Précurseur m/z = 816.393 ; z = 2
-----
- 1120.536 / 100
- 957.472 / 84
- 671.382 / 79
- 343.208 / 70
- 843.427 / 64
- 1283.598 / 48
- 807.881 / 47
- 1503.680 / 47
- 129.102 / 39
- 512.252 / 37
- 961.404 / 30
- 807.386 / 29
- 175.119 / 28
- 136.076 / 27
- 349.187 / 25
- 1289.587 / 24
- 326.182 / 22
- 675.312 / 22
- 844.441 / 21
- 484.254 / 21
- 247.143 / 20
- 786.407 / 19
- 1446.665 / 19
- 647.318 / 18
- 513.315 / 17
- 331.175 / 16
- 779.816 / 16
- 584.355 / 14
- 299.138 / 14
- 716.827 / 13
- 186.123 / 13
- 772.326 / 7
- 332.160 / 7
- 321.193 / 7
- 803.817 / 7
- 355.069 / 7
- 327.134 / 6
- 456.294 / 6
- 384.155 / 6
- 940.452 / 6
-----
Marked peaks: 136.076 immonium Y | 175.119 y1 | 186.123 b2 | 299.138 internal YY-CO | 321.193 a3 | 326.182 y3-NH3 | 327.134 internal YY | 331.175 b3-H2O | 332.160 b3-NH3 | 343.208 y3 | 349.187 b3 | 384.155 internal GYY | 456.294 y4 | 484.254 a4 | 512.252 b4 | 513.315 y5 | 584.355 y6 | 647.318 a5 | 671.382 y7 | 675.312 b5 | 772.326 b6-NH3 | 786.407 y8 | 807.386 p-H2O²⁺ | 807.881 p-NH3²⁺ | 843.427 y9 | 940.452 y10-NH3 | 957.472 y10 | 961.404 b8 | 1120.536 y11 | 1283.598 y12 | 1289.587 b12 | 1446.665 y13 | 1503.680 y14
Hits:
#1 KGYYYNGDSAGLPAR [0.99]
Mods: none
Chemical formula: C73H106N20O23
Matched intensity: 89%
Organism: Homo sapiens
Order not shown by the fragments: P13-A14

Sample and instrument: The sample was sourced from Homo sapiens. How were the ions fragmented? By HCD.